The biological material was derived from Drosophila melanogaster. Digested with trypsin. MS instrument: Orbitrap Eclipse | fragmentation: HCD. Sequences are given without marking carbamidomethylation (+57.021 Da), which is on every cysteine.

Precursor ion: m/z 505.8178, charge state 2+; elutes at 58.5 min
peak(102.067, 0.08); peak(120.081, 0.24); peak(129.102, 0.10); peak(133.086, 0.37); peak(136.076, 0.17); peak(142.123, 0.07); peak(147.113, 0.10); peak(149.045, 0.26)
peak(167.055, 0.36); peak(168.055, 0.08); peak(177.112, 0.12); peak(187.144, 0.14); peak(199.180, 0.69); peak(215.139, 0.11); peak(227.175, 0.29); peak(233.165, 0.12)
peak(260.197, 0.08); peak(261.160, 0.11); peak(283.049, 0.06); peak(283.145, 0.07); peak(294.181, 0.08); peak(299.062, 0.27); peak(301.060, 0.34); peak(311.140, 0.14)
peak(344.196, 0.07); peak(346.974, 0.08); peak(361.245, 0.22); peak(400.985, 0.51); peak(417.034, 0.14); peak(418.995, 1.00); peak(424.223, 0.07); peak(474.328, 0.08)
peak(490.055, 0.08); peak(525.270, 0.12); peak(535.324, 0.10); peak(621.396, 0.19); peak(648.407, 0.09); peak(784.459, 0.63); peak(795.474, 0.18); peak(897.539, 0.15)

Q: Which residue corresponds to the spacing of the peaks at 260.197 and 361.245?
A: That is a gap of 101.048, so it matches threonine (T) (residue mass 101.048).

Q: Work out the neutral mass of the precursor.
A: 1009.621 Da, from (m/z − 1.00728) × 2.

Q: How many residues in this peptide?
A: 8 residues long.

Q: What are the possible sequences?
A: LLYFITLK [almost certain, 99%]

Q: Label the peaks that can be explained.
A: 199.18 (a2); 784.46 (y6); 227.18 (b2); 120.08 (immonium F); 361.25 (y3); 621.40 (y5); 136.08 (immonium Y); 897.54 (y7); 525.27 (int. YFIT); 129.10 (y1-H2O); 147.11 (y1); 474.33 (y4); 260.20 (y2); 424.22 (int. LYF)

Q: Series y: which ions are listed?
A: y1, y2, y3, y4, y5, y6 and y7.

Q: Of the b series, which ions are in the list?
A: b2.